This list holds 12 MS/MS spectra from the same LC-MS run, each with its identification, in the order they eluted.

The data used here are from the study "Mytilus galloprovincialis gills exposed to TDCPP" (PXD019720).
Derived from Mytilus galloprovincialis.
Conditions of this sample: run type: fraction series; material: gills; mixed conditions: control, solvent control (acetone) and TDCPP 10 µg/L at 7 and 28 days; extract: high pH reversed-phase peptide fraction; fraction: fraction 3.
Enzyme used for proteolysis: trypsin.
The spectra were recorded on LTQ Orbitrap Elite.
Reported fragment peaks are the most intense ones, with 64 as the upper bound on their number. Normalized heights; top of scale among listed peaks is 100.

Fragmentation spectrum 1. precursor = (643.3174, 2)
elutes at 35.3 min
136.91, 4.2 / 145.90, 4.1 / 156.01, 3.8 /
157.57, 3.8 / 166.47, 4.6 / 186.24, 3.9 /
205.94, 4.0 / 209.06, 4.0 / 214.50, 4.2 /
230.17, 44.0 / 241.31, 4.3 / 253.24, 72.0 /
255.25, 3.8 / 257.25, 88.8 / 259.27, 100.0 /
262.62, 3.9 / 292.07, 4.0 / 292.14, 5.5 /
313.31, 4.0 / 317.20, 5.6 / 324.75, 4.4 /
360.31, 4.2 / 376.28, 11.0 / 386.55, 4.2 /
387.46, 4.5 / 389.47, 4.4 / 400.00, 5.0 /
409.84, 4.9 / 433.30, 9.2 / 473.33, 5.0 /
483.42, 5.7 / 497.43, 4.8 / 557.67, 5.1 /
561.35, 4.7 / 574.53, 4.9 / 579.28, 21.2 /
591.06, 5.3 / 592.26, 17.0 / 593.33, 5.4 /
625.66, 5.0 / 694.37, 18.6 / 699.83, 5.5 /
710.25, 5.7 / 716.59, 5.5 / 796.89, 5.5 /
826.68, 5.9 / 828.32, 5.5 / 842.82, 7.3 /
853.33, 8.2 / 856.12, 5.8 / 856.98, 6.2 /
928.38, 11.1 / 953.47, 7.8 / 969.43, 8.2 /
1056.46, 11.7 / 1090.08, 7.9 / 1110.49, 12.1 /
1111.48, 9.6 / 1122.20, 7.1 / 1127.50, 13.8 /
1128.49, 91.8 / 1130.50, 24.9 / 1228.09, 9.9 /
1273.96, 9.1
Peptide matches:
1. [TMT6plex]-SC[Carbamidomethyl]DTC[Carbamidomethyl]GK[TMT6plex]: 0.90
Fragment ions: 230.17 = intact tag; 317.20 = b1; 376.28 = y1; 433.30 = y2; 592.26 = b3; 593.33 = y3; 694.37 = y4; 853.33 = b5; 969.43 = y6

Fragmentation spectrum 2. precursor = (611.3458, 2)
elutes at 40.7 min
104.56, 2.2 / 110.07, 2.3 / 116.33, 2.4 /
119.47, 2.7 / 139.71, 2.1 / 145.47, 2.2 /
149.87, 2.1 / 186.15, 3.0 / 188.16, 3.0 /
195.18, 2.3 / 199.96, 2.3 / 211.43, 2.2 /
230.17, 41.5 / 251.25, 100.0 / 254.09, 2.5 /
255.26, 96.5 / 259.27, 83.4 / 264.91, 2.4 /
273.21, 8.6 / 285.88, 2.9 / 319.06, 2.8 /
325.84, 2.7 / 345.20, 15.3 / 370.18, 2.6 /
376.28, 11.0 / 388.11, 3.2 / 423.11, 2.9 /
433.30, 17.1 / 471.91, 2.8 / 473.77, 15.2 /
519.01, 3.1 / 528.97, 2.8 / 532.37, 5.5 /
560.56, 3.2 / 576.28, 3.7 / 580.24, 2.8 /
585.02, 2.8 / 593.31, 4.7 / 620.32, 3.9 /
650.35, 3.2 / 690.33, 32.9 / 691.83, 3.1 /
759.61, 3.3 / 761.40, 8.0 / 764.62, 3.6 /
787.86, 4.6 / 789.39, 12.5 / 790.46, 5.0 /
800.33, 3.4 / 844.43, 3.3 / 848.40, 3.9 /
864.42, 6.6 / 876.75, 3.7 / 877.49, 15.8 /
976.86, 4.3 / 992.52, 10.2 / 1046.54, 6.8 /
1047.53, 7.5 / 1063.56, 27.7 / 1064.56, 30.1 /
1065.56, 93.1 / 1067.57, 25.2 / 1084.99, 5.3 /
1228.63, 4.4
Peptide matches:
1. [TMT6plex]-DSGSNVGK[TMT6plex]: 0.90
Fragment ions: 230.17 = intact tag; 345.20 = b1; 376.28 = y1; 433.30 = y2; 532.37 = y3; 576.28 = b4; 690.33 = b5; 761.40 = a6; 789.39 = b6; 790.46 = y6; 877.49 = y7

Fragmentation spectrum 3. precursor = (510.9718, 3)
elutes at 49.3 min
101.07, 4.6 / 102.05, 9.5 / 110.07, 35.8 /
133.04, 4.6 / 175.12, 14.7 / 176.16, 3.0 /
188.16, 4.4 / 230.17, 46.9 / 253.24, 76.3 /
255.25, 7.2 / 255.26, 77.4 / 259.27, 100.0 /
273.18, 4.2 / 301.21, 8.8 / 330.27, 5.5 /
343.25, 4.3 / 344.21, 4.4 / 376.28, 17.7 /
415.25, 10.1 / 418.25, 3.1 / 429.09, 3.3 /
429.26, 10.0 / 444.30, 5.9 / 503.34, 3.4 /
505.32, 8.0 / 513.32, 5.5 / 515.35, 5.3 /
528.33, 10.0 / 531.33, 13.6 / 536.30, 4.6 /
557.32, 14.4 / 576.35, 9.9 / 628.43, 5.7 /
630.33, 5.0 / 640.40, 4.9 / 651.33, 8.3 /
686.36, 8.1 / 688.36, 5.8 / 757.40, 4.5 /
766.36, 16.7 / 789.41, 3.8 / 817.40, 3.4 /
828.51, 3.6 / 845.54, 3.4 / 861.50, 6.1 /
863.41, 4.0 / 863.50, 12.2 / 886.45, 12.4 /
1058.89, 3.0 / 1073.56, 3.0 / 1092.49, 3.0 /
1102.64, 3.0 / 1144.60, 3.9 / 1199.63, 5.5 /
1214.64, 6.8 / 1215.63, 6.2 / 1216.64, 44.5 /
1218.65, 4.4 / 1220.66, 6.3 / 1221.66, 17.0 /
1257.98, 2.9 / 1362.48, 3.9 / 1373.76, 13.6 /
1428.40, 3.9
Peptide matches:
1. [TMT6plex]-AQQEAELK[TMT6plex]R: 0.90
Fragment ions: 101.07 = Imm-Q; 102.05 = Imm-E; 175.12 = y1; 230.17 = intact tag; 301.21 = b1; 429.26 = b2; 515.35 = y2-NH3; 557.32 = b3; 628.43 = y3-NH3; 686.36 = b4; 757.40 = b5; 828.51 = y5-NH3; 845.54 = y5; 886.45 = b6; 1102.64 = y7

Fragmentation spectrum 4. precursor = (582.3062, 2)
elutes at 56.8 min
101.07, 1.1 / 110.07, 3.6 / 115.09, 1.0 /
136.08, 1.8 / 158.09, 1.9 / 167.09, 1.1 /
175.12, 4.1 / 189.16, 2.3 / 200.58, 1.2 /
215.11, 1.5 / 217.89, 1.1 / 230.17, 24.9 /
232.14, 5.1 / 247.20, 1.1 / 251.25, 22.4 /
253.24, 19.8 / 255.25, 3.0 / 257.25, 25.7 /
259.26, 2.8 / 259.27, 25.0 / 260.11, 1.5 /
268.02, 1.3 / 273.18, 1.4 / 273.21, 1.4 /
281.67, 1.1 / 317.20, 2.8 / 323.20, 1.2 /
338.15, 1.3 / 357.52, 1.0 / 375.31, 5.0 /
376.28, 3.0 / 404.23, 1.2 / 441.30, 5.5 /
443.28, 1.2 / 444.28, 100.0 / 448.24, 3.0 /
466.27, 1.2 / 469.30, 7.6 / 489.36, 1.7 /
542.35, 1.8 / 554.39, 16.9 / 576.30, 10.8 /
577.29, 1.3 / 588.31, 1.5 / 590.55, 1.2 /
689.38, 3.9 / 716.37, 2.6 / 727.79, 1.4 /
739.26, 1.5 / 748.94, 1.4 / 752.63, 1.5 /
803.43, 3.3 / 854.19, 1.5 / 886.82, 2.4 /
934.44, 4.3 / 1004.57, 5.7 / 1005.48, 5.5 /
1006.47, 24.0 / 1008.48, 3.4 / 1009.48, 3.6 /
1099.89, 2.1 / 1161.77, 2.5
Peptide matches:
1. [TMT6plex]-SMQLNEGR: 0.90
Fragment ions: 101.07 = Imm-Q; 158.09 = y1-NH3; 175.12 = y1; 215.11 = y2-NH3; 230.17 = intact tag; 232.14 = y2; 317.20 = b1; 448.24 = b2; 576.30 = b3; 588.31 = y5; 689.38 = b4; 716.37 = y6; 803.43 = b5

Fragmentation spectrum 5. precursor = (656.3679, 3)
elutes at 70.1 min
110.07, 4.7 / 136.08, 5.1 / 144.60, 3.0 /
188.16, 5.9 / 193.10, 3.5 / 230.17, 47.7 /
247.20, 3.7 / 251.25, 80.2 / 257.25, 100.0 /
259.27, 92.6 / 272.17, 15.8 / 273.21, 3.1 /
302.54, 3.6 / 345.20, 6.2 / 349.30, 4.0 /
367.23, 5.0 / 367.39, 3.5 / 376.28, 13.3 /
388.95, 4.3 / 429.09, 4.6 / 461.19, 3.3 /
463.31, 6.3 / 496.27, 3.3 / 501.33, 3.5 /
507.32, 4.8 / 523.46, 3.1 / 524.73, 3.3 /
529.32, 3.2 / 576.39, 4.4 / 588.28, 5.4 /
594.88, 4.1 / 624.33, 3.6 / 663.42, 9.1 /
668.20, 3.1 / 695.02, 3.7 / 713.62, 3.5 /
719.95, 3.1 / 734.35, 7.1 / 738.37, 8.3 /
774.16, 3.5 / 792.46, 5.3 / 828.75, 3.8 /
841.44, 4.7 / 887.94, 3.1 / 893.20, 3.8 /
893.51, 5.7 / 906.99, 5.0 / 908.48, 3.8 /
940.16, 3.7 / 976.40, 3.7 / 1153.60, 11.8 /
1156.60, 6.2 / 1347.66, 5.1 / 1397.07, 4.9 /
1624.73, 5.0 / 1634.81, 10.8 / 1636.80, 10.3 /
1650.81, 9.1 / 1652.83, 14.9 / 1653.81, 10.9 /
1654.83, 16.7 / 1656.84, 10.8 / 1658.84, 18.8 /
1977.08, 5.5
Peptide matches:
1. [TMT6plex]-DNEEK[TMT6plex]TESLSK[TMT6plex]: 0.90
Fragment ions: 230.17 = intact tag; 345.20 = b1; 376.28 = y1; 463.31 = y2; 576.39 = y3; 588.28 = b3; 663.42 = y4; 792.46 = y5; 893.51 = y6

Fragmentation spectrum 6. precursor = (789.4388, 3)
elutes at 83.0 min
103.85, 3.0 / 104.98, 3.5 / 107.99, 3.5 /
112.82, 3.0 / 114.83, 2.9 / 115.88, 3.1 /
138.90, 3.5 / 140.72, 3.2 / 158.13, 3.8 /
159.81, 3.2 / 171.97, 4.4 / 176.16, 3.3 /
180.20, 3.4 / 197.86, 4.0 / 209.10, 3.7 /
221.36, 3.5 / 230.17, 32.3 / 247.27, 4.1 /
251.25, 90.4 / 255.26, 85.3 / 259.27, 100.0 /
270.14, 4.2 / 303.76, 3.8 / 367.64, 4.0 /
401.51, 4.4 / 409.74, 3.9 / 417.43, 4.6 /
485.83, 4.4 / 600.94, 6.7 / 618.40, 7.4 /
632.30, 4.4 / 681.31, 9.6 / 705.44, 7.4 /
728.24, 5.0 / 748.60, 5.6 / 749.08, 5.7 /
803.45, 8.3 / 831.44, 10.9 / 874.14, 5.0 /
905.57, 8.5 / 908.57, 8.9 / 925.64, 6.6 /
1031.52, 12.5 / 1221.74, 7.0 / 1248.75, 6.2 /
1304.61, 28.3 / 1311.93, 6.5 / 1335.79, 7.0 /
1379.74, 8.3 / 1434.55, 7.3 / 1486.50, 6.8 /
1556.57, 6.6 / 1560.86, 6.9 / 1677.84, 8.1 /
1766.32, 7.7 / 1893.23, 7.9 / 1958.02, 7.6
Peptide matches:
1. [Acetyl]-ATGDSK[TMT6plex]AESADK[TMT6plex]SELK[TMT6plex]: 0.90
Fragment ions: 230.17 = intact tag; 618.40 = y3; 705.44 = y4; 831.44 = b6; 1031.52 = b8; 1248.75 = y7; 1304.61 = b11; 1335.79 = y8

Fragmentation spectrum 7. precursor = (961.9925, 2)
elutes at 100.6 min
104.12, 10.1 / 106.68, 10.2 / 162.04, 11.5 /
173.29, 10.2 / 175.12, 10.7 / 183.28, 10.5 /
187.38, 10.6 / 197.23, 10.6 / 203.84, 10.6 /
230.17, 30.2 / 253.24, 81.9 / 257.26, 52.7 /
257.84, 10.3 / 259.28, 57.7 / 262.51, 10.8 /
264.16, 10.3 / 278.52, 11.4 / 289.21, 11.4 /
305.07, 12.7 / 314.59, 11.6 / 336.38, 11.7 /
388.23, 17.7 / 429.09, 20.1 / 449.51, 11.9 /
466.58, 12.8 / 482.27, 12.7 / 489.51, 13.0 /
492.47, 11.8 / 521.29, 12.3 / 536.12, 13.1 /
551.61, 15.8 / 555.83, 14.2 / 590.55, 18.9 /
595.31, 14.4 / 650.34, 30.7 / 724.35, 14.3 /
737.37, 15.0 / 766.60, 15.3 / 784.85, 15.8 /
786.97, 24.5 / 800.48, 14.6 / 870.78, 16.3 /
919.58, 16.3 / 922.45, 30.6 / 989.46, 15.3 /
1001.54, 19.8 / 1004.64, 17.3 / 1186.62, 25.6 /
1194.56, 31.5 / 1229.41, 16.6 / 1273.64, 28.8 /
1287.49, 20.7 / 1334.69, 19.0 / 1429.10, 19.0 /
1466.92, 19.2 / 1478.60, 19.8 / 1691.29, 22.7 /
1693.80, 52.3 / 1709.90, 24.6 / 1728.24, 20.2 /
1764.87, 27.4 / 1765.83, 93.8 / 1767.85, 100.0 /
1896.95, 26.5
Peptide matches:
1. [TMT6plex]-SGFESGQGSGAVIENVR: 0.90
Fragment ions: 175.12 = y1; 230.17 = intact tag; 289.21 = a1; 388.23 = y3; 521.29 = b3; 650.34 = b4; 737.37 = b5; 922.45 = b7; 1001.54 = y10; 1186.62 = y12; 1194.56 = b11; 1273.64 = y13

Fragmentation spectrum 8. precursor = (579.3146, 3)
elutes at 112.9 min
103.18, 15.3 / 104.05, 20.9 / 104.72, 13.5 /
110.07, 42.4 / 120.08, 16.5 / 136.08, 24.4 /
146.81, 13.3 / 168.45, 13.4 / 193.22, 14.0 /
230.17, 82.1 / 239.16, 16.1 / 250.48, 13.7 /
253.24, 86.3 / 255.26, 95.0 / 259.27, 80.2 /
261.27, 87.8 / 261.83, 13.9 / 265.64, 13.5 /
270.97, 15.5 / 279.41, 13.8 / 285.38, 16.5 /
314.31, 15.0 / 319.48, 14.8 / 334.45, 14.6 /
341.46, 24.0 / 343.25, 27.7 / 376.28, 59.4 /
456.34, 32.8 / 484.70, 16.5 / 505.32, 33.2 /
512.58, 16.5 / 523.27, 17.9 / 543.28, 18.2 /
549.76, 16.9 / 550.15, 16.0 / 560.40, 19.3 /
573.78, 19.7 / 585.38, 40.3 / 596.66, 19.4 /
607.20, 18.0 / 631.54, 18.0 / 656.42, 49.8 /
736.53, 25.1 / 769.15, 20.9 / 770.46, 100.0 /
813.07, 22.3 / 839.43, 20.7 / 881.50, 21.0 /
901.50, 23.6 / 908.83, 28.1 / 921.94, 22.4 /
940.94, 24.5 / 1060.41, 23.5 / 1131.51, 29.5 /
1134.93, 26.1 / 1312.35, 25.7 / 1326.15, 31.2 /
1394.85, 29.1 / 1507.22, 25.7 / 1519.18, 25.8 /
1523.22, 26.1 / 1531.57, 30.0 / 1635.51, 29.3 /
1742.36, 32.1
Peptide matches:
1. [TMT6plex]-LLEANMSNEEK[TMT6plex]: 0.99
Fragment ions: 104.05 = Imm-M; 230.17 = intact tag; 343.25 = b1; 376.28 = y1; 456.34 = b2; 505.32 = y2; 585.38 = b3; 656.42 = b4; 770.46 = b5; 901.50 = b6

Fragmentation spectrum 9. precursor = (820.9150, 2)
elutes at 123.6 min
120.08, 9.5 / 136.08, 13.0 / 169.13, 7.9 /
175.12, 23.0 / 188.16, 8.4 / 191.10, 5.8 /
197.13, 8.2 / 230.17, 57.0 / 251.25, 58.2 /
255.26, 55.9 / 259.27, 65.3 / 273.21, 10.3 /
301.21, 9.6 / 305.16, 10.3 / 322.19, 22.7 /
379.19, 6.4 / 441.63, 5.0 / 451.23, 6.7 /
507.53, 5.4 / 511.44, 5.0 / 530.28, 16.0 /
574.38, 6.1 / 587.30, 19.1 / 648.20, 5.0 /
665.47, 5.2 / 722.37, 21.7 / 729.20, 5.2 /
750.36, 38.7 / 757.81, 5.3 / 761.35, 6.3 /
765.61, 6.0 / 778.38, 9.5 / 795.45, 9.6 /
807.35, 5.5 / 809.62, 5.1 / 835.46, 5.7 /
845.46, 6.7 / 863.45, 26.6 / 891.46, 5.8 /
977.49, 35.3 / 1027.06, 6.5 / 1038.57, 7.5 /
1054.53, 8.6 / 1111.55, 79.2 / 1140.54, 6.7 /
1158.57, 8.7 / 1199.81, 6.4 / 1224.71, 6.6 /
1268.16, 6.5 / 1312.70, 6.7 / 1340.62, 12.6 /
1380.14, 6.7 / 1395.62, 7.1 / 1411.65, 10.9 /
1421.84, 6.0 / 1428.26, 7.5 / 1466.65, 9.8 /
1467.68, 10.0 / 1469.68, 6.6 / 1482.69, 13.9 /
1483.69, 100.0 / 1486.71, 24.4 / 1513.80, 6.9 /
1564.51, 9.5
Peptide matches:
1. [TMT6plex]-ANDGYLNVNEFR: 0.99
Fragment ions: 120.08 = Imm-F; 136.08 = Imm-Y; 175.12 = y1; 230.17 = intact tag; 273.21 = a1; 301.21 = b1; 305.16 = y2-NH3; 322.19 = y2; 451.23 = y3; 530.28 = b3; 587.30 = b4; 722.37 = a5; 750.36 = b5; 761.35 = y6-NH3; 778.38 = y6; 835.46 = a6; 863.45 = b6; 891.46 = y7; 977.49 = b7; 1054.53 = y8; 1111.55 = y9; 1340.62 = y11

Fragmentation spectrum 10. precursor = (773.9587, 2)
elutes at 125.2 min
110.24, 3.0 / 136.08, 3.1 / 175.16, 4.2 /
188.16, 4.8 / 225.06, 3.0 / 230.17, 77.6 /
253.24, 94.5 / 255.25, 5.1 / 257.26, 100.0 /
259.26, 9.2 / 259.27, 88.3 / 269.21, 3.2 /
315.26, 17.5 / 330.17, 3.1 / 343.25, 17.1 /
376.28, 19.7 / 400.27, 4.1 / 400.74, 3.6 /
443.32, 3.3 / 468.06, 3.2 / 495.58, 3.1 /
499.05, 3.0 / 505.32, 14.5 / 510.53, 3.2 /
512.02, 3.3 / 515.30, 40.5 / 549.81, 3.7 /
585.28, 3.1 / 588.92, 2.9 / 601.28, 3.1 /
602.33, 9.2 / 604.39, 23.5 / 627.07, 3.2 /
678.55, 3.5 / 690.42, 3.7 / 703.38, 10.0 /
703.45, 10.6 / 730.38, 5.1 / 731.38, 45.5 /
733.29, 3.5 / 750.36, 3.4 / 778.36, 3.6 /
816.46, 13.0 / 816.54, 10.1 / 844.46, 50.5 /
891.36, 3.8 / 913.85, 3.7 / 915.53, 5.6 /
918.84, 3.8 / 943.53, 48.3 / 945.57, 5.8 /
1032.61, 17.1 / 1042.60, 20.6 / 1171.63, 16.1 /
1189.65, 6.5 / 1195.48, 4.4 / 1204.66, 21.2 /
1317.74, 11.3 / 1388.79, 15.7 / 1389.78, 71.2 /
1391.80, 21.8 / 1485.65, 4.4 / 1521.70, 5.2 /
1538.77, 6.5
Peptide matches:
1. [TMT6plex]-IGDSELVVEK[TMT6plex]: 0.99
Fragment ions: 230.17 = intact tag; 315.26 = a1; 330.17 = internal-SEL; 343.25 = b1; 376.28 = y1; 400.27 = b2; 505.32 = y2; 515.30 = b3; 602.33 = b4; 604.39 = y3; 703.38 = a5; 703.45 = y4; 731.38 = b5; 816.46 = a6; 816.54 = y5; 844.46 = b6; 943.53 = b7; 945.57 = y6; 1032.61 = y7; 1042.60 = b8; 1171.63 = b9; 1204.66 = y9

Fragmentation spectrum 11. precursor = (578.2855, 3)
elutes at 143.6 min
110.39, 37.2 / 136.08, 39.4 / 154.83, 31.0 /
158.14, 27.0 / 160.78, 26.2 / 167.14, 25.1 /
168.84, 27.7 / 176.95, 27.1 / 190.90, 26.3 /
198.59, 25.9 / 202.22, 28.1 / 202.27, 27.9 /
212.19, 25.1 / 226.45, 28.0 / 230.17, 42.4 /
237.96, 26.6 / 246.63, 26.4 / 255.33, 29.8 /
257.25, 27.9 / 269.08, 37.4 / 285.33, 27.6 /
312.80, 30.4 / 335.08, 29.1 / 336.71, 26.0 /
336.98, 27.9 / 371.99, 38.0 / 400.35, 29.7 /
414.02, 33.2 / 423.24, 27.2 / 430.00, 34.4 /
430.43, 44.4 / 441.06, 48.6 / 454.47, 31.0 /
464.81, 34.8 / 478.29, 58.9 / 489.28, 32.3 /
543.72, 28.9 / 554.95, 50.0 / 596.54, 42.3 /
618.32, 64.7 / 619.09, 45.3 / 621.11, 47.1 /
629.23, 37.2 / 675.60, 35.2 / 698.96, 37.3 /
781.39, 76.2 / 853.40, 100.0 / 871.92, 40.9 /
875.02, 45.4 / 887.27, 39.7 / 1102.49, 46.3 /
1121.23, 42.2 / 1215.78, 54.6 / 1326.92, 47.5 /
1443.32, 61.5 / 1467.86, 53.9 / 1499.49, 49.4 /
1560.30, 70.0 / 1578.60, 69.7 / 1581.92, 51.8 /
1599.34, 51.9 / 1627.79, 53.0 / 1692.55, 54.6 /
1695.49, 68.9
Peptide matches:
1. [TMT6plex]-TFMEDVYEVQSR: 0.90
Fragment ions: 136.08 = Imm-Y; 230.17 = intact tag; 478.29 = b2; 489.28 = y4; 618.32 = y5; 781.39 = y6; 853.40 = b5

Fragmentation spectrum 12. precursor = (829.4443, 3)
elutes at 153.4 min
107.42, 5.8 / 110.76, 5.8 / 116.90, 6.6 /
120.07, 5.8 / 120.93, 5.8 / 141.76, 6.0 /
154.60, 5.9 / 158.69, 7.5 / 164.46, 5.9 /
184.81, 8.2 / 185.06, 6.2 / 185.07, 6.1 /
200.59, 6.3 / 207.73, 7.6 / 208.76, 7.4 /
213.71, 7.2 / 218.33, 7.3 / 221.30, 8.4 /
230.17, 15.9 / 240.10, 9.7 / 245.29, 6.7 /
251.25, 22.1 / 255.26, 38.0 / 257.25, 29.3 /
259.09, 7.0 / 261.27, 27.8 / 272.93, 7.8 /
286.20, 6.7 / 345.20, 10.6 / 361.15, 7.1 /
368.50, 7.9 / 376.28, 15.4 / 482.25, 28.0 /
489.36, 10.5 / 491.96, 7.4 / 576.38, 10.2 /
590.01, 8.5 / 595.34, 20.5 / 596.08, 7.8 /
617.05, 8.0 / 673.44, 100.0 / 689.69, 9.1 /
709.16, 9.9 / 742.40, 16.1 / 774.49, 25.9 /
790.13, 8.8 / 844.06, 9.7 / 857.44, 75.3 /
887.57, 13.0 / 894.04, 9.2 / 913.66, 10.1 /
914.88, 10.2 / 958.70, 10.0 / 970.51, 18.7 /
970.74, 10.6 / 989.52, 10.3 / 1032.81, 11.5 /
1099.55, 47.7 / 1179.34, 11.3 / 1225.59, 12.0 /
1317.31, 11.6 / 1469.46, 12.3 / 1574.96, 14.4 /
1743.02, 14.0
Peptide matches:
1. [TMT6plex]-DHLFDIEEEQNITPSIK[TMT6plex]: 0.99
Fragment ions: 230.17 = intact tag; 259.09 = internal-EE; 345.20 = b1; 376.28 = y1; 482.25 = b2; 489.36 = y2; 576.38 = y3; 595.34 = b3; 673.44 = y4; 742.40 = b4; 774.49 = y5; 857.44 = b5; 887.57 = y6; 970.51 = b6; 1099.55 = b7